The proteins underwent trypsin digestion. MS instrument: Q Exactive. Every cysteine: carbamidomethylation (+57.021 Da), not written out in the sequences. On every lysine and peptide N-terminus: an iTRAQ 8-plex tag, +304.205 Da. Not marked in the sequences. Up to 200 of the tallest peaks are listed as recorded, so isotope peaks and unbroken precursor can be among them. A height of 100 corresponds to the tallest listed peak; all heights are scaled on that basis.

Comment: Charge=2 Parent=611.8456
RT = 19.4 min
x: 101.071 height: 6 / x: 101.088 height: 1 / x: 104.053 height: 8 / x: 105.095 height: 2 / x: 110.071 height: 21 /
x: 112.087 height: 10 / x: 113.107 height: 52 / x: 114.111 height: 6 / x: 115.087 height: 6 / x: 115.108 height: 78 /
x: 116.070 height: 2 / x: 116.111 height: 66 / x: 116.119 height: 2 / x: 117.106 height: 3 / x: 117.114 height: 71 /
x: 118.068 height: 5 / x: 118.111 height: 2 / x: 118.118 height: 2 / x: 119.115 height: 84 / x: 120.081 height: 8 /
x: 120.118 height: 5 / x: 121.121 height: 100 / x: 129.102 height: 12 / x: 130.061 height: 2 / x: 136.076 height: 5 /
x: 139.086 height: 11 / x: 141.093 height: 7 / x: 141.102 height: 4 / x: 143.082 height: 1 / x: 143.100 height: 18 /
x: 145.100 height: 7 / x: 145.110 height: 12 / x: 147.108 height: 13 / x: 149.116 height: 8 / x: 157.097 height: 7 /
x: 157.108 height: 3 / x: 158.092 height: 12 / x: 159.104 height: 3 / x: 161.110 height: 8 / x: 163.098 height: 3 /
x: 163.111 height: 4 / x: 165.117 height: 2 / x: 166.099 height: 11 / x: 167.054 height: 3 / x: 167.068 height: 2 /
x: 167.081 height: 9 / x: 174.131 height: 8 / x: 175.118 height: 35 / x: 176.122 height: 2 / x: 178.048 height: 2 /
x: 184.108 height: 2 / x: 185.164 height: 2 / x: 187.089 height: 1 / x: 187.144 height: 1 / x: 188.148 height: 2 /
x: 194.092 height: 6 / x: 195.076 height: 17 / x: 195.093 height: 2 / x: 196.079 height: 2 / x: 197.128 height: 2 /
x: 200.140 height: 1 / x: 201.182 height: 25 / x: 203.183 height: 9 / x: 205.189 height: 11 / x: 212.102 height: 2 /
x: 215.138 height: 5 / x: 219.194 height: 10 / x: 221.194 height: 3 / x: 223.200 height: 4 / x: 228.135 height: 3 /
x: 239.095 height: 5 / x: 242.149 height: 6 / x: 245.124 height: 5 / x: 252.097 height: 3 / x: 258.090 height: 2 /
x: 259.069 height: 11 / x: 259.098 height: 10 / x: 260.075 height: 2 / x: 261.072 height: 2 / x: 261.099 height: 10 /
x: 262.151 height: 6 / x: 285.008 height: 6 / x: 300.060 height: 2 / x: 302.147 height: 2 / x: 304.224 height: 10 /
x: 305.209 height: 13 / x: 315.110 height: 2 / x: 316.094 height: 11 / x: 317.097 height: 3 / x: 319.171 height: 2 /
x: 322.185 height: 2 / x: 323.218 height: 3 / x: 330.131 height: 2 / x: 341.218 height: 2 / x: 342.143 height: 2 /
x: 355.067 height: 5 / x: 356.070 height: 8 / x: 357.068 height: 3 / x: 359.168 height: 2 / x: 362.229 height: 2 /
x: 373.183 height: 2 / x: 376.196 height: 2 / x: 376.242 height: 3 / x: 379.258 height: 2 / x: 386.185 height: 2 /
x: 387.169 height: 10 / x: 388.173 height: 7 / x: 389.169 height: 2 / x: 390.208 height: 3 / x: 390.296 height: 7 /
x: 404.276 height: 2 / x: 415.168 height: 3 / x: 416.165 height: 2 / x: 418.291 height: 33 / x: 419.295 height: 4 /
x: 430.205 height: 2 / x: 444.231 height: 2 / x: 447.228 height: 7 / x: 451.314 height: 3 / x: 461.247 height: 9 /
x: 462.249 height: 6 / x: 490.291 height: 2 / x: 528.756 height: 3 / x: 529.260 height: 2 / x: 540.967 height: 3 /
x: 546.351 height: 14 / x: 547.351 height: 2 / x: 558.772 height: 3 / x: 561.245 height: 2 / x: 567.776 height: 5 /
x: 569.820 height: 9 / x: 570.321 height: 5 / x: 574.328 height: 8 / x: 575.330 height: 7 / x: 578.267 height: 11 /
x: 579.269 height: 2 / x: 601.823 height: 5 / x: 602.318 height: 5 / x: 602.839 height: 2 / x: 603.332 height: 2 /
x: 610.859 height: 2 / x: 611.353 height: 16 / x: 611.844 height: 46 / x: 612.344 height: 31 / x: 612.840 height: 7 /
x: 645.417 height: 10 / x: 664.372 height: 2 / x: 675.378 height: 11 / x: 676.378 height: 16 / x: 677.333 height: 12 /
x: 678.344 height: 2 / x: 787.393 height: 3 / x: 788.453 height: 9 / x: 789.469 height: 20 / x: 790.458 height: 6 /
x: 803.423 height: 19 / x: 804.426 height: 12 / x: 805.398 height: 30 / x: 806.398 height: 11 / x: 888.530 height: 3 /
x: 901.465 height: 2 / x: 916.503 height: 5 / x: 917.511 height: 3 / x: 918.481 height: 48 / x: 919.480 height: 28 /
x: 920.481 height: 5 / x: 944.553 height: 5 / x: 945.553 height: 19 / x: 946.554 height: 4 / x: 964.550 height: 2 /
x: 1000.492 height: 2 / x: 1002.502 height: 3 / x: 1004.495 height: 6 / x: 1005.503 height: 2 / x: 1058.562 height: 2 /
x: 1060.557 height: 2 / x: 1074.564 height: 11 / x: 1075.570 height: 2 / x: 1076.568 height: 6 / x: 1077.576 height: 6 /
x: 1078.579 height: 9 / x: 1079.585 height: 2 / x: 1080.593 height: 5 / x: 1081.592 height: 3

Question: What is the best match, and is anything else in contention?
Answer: LQVMANSR
Est. probability: 0.99
Competing matches: none close

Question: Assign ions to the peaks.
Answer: Q immonium (101.071), M immonium (104.053), R-NH3 immonium (112.087), tag reporter (113.107), tag reporter (114.111), tag reporter (115.108), tag reporter (116.111), tag reporter (116.119), tag reporter (117.106), tag reporter (117.114), tag reporter (118.111), tag reporter (118.118), tag reporter (119.115), tag reporter (120.118), tag reporter (121.121), y1-H2O (157.108), y1-NH3 (158.092), y1 (175.118), y1 iso1 (176.122), y2-NH3 (245.124), y2 (262.151), cleaved tag (305.209), y3-NH3 (359.168), y3 (376.196), a1 (390.296), b1 (418.291), b1 iso1 (419.295), y4-NH3 (430.205), y4 (447.228), b2 (546.351), b2 iso1 (547.351), y5-NH3 (561.245), y5 (578.267), y5 iso1 (579.269), p-H2O++ (602.839), p-NH3++ (603.332), p++ (611.844), p++ iso1 (612.344), p++ iso2 (612.840), b3 (645.417), y6 (677.333), y7-H2O (787.393), y7 (805.398), y7 iso1 (806.398)

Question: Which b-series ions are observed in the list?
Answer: b1, b2 and b3.

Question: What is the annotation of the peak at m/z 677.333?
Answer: m/z 677.333 corresponds to y6, i.e. the last 6 residues (VMANSR), charge 1+.